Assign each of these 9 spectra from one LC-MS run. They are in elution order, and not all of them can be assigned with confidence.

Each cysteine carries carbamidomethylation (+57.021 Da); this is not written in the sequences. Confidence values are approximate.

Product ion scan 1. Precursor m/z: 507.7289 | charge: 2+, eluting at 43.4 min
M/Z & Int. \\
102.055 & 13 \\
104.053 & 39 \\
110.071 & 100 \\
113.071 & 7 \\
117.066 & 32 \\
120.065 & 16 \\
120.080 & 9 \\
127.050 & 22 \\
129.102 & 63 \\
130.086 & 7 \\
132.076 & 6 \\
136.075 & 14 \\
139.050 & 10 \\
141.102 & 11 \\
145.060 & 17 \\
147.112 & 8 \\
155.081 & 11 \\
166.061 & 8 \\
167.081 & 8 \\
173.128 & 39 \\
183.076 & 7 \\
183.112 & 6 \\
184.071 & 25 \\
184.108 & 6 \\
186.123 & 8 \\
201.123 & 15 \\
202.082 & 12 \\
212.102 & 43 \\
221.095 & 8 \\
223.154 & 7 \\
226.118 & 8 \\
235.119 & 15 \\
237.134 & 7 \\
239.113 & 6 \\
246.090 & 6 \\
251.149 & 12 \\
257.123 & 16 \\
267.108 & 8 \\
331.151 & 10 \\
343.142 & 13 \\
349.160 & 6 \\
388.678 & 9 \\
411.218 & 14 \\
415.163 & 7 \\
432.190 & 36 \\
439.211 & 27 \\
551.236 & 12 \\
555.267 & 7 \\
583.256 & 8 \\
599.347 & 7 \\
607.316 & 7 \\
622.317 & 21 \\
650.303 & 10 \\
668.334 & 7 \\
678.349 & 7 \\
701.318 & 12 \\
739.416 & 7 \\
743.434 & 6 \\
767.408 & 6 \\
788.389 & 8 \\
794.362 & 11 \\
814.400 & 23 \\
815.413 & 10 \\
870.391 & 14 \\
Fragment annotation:
y2 +MA	221.095
y4 +PN	432.190
y8	870.391
b2 +GS	145.060
b3 +G	202.082
b8	794.362
y4-NH3	415.163
b2-H2O	127.050
b3-H2O	184.071
b8-H2O^2	388.678
a2	117.066
internal-PNM	343.142
internal-HPN	349.160
internal-GMIH	439.211
M immonium	104.053
H immonium	110.071
Peptide call: GSGMIHPNMA (toss-up, 50%); or something else (toss-up, 50%)

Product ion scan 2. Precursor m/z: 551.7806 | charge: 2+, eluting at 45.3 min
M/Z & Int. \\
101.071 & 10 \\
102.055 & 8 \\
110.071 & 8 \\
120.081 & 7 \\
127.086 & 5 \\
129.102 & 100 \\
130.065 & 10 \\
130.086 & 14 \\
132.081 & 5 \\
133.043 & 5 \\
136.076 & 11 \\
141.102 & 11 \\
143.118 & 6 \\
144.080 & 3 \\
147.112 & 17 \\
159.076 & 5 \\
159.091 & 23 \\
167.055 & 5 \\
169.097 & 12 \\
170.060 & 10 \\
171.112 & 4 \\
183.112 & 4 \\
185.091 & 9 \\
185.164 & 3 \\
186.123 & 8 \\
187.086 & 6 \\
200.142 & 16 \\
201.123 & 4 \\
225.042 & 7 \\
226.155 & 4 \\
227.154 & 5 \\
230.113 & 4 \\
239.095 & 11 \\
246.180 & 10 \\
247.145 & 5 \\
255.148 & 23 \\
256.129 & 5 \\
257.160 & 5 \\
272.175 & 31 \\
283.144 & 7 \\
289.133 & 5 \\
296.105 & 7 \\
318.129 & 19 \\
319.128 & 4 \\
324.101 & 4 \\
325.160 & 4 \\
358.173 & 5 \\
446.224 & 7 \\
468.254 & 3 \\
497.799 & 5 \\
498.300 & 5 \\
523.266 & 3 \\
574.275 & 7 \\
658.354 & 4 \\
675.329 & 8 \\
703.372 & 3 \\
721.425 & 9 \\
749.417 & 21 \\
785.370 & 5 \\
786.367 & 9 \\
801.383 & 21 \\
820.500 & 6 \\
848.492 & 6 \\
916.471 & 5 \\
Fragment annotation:
y3 +PSD	318.129
y4 +K	446.224
y7 +TGA	675.329
y9 +LQ	916.471
y8-H2O	785.370
y8-NH3	786.367
a2	272.175
Q immonium	101.071
W immonium	159.091
Peptide call: WLQTGAKPSD (very likely, 95%)
Cleavages seen: 4 of 9
Protein match: Small ribosomal subunit protein bS16 (rpsP, P21474)
Protein positions: 59-68

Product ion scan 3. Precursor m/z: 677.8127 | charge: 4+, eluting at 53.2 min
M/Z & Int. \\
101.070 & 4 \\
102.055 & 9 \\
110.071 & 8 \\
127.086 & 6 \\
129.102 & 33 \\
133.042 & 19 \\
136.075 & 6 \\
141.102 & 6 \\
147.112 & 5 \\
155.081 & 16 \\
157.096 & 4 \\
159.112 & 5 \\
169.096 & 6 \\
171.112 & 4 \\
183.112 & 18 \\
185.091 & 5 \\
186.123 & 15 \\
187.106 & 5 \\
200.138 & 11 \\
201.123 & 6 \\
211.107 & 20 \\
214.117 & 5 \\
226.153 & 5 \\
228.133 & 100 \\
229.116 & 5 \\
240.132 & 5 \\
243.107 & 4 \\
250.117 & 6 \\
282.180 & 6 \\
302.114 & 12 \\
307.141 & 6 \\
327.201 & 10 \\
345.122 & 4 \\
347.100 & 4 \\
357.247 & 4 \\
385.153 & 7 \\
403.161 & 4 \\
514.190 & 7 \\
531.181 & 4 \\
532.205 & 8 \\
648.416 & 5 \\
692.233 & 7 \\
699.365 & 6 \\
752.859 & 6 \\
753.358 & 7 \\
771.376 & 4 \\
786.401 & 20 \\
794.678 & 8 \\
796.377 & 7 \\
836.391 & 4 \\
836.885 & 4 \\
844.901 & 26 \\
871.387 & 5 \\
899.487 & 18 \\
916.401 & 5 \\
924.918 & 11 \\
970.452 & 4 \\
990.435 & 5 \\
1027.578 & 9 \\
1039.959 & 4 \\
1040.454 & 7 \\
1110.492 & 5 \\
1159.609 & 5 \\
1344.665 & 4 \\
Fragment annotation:
y1 +K	147.112
y2 +C	307.141
y5 +HRV	699.365
y6 +S	786.401
y7 +L	899.487
y8 +K	1027.578
y12^2	752.859
y13^2 +S	796.377
y14^2 +P	844.901
y15^2 +C	924.918
y17^2 +TE	1039.959
b2 +LN	228.133
b3 +V	327.201
y1-H2O	129.102
y14-NH3^2	836.391
y15-NH3^2	916.401
b2-NH3	211.107
a2	200.138
internal-PG-CO	127.086
internal-PG	155.081
internal-PS-CO	157.096
internal-LS-H2O	183.112
internal-PS	185.091
internal-NV-CO	186.123
internal-LS	201.123
internal-NV	214.117
internal-PGM[+15.9949]	302.114
internal-CPS	345.122
internal-CGE	347.100
internal-PGM[+15.9949]T	403.161
internal-PSCGE	531.181
internal-PGM[+15.9949]TE	532.205
internal-PGM[+15.9949]TEC	692.233
E immonium	102.055
H immonium	110.071
C(cam) immonium	133.042
y12^2 13C	753.358
y14-NH3^2 13C	836.885
y17^2 13C	1040.454
Peptide call: LNVPGM[+15.9949]TECPSCGEMKLSHRVCK picked at isotope +2 (very likely, 95%)
Cleavages seen: 13 of 22
Protein match: Large ribosomal subunit protein bL32 (rpmF, O34687)
Protein positions: 22-44

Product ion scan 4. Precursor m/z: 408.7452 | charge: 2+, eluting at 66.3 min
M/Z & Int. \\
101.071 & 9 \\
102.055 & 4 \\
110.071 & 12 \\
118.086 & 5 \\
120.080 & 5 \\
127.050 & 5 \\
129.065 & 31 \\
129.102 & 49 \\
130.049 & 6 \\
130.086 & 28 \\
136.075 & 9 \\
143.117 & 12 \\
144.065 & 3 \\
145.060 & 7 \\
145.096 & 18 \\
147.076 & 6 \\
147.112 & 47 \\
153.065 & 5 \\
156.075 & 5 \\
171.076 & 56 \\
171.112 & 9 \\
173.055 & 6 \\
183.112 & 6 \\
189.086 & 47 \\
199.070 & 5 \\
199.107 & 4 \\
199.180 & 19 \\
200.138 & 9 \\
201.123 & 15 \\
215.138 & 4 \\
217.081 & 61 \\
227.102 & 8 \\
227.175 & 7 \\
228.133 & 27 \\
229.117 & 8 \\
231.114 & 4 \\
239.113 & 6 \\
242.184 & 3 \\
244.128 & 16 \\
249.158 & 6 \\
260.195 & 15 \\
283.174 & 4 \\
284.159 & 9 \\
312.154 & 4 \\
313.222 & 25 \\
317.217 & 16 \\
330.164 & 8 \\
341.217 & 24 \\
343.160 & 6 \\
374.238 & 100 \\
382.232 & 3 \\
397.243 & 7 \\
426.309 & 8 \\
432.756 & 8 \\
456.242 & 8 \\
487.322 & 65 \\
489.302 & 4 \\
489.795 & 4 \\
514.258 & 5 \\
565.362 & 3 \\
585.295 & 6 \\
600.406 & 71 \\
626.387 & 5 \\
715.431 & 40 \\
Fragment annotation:
y1 +K	147.112
y2 +I	260.195
y3 +G	317.217
y4 +G	374.238
y5 +I	487.322
y6 +L	600.406
y7 +D	715.431
b2 +TD	217.081
b3 +L	330.164
y1-H2O	129.102
y1-NH3	130.086
y2-H2O	242.184
b2-H2O	199.070
b3-H2O	312.154
a2	189.086
internal-IG-CO	143.117
internal-IG	171.112
internal-LI-CO	199.180
internal-DL-CO	201.123
internal-LI	227.175
internal-IGG	228.133
internal-DL	229.117
internal-LIGG	341.217
Peptide call: TDLIGGIK (near certain, 99%)
Cleavages seen: 7 of 7
Protein match: ATP synthase subunit delta (atpH, P37811)
Protein positions: 146-153

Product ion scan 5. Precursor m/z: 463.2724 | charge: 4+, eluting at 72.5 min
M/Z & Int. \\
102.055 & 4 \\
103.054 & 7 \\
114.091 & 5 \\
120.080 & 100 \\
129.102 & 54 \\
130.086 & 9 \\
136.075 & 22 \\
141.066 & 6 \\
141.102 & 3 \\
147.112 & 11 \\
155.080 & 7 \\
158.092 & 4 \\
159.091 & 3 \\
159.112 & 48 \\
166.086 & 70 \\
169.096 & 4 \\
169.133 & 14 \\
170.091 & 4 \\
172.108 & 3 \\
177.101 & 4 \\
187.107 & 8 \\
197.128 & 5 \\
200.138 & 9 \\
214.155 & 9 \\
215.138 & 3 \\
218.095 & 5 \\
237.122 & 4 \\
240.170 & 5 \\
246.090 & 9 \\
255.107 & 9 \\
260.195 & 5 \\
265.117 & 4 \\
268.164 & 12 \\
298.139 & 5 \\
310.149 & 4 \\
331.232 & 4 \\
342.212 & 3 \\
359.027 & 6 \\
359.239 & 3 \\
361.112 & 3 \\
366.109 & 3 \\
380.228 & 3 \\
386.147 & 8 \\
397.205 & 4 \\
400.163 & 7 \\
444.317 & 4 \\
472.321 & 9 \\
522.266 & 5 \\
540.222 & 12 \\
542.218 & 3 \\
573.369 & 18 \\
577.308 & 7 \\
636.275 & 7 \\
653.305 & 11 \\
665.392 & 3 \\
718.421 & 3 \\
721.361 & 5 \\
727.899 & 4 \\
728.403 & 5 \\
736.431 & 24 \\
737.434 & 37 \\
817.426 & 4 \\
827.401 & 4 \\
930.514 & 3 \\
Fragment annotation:
y1 +K	147.112
y2 +L	260.195
y3 +A	331.232
y4 +L	444.317
y7 +DEE	817.426
y8 +I	930.514
y13^2	727.899
b2 +PV	197.128
b3 +A	268.164
y1-H2O	129.102
y1-NH3	130.086
a2	169.133
a3	240.170
E immonium	102.055
y13^2 13C	728.403
Peptide call: PVAKPAEVKIDEELALK (very likely, 90%)
Cleavages seen: 9 of 16
Protein match: Small ribosomal subunit protein bS16 (rpsP, P21474)
Protein positions: 42-58

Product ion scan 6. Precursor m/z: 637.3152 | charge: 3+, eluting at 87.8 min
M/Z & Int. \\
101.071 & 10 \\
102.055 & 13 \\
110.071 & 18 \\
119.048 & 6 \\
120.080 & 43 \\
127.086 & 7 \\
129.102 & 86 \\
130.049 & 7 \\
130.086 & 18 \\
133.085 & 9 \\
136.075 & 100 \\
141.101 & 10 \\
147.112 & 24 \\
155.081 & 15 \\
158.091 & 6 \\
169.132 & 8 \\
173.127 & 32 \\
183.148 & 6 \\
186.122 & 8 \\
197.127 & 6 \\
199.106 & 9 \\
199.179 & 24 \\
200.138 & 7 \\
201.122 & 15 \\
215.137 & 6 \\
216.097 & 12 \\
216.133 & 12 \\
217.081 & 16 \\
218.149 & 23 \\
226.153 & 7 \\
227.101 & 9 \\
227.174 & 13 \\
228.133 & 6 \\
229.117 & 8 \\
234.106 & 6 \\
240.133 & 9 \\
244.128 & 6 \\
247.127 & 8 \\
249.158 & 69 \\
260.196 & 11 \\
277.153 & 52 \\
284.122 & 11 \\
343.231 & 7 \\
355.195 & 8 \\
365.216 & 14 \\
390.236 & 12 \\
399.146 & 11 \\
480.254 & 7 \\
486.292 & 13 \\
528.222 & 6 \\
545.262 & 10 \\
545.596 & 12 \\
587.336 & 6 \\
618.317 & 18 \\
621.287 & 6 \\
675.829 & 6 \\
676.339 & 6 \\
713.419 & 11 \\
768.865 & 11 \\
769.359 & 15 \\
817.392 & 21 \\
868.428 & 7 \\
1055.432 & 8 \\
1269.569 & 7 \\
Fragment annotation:
y1 +K	147.112
y2 +A	218.149
y3 +F	365.216
y12^2	618.317
y13^2 +N[+0.9840]	675.829
y15^2 +GE	768.865
y16^2 +P	817.392
y16^3	545.262
b2 +IY	277.153
y1-H2O	129.102
y1-NH3	130.086
y2-H2O	200.138
y2-NH3	201.122
a2	249.158
internal-PG-CO	127.086
internal-PG	155.081
internal-TL-H2O	197.127
internal-TL	215.137
internal-DT	217.081
internal-PGE	284.122
internal-PGEN[+0.9840]	399.146
E immonium	102.055
F immonium	120.080
Y immonium	136.075
y16^3 13C	545.596
Peptide call: IYPGEN[+0.9840]VGRGGDDTLFAK (very likely, 90%)
Cleavages seen: 7 of 17
Protein match: Large ribosomal subunit protein bL27 (rpmA, P05657)
Protein positions: 53-70

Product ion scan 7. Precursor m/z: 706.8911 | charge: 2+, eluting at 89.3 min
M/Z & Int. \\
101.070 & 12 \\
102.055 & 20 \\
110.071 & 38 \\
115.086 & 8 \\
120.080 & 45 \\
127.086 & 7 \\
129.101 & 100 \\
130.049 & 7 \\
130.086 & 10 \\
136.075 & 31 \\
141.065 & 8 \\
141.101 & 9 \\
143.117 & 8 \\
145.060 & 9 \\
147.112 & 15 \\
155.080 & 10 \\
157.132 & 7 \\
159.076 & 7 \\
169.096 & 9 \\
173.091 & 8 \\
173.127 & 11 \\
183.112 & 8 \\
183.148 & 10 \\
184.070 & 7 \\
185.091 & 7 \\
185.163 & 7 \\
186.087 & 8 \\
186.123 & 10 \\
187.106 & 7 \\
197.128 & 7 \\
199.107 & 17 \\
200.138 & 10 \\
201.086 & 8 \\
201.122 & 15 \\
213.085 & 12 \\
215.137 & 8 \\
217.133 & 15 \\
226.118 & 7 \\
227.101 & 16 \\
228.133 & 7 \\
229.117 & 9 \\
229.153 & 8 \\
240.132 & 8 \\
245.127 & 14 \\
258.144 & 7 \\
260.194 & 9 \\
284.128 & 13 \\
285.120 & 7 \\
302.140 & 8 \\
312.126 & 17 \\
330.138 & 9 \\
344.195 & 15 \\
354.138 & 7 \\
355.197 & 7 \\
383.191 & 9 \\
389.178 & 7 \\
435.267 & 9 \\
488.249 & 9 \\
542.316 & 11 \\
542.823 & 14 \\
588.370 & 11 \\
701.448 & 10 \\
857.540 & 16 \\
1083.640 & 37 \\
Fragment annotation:
y1 +K	147.112
y2 +L	260.194
y6	588.370
y7 +L	701.448
y9 +GV	857.540
y11 +PE	1083.640
y11^2	542.316
b2 +GS	145.060
b5 +GGA	330.138
y1-H2O	129.101
y1-NH3	130.086
b3-H2O	184.070
b5-H2O	312.126
E immonium	102.055
y11^2 13C	542.823
Peptide call: GSGGAPEGVLSAVALK (very likely, 90%)
Cleavages seen: 7 of 15
Protein match: Fructose-1,6-bisphosphatase class 2 (glpX, Q03224)
Protein positions: 207-222

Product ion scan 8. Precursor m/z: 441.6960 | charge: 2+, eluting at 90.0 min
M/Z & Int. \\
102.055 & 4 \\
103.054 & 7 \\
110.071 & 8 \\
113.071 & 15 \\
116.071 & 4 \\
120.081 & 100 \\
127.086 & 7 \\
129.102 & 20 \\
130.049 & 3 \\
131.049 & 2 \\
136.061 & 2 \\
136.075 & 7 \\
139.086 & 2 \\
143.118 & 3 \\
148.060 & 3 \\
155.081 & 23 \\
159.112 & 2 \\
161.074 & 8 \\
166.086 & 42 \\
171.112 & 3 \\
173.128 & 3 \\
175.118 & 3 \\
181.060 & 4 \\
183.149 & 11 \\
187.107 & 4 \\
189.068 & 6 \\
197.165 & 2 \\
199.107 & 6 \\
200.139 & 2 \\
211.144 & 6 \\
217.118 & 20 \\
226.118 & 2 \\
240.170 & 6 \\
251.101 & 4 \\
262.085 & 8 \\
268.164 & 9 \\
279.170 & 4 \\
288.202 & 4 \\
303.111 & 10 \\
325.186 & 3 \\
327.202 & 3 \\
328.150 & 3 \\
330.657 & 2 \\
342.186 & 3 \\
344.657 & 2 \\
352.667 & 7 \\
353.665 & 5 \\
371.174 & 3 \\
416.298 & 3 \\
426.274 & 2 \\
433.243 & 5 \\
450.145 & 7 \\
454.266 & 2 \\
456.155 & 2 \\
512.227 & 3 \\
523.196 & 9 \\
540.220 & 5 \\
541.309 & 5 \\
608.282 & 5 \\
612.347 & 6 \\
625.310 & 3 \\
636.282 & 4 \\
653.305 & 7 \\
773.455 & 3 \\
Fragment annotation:
y1 +F	166.086
y2 +L	279.170
y4 +PG	433.243
b2 +GM	189.068
b3 +N	303.111
b4 +M[+15.9949]	450.145
b6-CH4SO	540.220
b7-CH4SO	653.305
a2	161.074
internal-PGL	268.164
F immonium	120.081
Peptide call: GMNM[+15.9949]PGLF (near certain, 98%)
Cleavages seen: 5 of 7
Protein match: Nucleoid-associated protein YaaK (yaaK, P24281)
Protein positions: 100-107

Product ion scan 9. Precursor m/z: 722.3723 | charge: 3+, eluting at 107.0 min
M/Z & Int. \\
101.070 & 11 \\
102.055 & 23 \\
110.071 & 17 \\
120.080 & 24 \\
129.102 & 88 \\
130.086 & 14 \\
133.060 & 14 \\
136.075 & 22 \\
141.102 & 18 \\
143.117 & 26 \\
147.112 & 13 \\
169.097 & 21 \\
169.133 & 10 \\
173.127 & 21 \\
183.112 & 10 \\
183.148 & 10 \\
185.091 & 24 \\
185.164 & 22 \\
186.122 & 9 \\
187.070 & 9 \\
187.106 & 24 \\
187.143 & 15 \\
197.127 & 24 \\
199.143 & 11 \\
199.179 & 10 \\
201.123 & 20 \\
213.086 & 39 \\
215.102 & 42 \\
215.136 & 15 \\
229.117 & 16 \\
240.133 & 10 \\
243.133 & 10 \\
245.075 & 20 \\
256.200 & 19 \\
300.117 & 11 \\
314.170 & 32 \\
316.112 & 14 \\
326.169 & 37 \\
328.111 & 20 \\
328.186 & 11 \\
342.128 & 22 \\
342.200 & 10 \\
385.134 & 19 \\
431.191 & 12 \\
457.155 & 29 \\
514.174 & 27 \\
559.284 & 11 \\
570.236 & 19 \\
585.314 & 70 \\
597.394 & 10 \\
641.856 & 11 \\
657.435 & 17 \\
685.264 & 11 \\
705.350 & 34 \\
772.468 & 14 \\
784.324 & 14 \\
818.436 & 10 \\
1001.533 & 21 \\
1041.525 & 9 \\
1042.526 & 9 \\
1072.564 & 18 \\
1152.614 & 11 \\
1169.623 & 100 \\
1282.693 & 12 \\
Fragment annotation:
y1 +K	147.112
y6	657.435
y7 +D	772.468
y9 +ND	1001.533
y10 +A	1072.564
y11 +P	1169.623
y11^2	585.314
y12 +I	1282.693
y12^2	641.856
b2 +DP	213.086
b3 +D	328.111
b4 +E	457.155
b5 +I	570.236
b6 +D	685.264
b7 +V	784.324
y1-H2O	129.102
y1-NH3	130.086
a2	185.091
a3	300.117
internal-DVV	314.170
internal-IDV	328.186
internal-PDE	342.128
E immonium	102.055
Peptide call: DPDEIDVVIPANDDAIRAVK (near certain, 99%)
Cleavages seen: 13 of 19
Protein match: Small ribosomal subunit protein uS2 (rpsB, P21464)
Protein positions: 192-211

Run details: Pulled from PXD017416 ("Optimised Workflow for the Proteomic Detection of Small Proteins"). Organism: Bacillus subtilis subsp. subtilis str. 168. Experimental condition: strain: 168 trp+; material: cells (intracellular proteins); extract: Lys-C digest; method: Q Exactive, HCD. The data were collected using HCD fragmentation.